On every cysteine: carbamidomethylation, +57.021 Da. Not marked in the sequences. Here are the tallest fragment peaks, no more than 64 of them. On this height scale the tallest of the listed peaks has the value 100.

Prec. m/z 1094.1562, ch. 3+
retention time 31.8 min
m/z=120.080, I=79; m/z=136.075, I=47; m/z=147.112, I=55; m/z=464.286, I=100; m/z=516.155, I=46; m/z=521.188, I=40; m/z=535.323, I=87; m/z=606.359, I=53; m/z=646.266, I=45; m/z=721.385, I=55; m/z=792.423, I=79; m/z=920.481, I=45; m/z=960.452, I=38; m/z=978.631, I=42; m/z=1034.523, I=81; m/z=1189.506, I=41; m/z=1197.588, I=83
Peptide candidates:
- QSDDSLFDANIATFEEDGGAYNQADAAGFIK: 90%
Chemical formula: C142H206N36O54
Monoisotopic mass: 3279.4480 Da
Precursor error: -0.4 ppm
Intensity explained: 92%
Bonds covered: 10 of 30
Residues whose order the peaks leave open: Q1-L6, F7-A20, G28-I30
Annotated peaks:
m/z 120.080: imm(F)
m/z 136.075: imm(Y)
m/z 147.112: y1
m/z 464.286: y4
m/z 516.155: b5-17
m/z 521.188: internal FEED
m/z 535.323: y5
m/z 606.359: y6
m/z 646.266: b6
m/z 721.385: y7
m/z 792.423: y8
m/z 920.481: y9
m/z 1034.523: y10
m/z 1189.506: b11-17
m/z 1197.588: y11

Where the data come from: Sample conditions: material: biological traces on historical clothing; extract: SDS-PAGE single band, trypsin digest. Proteins were cut into peptides with trypsin. The instrument in this experiment was Orbitrap Astral.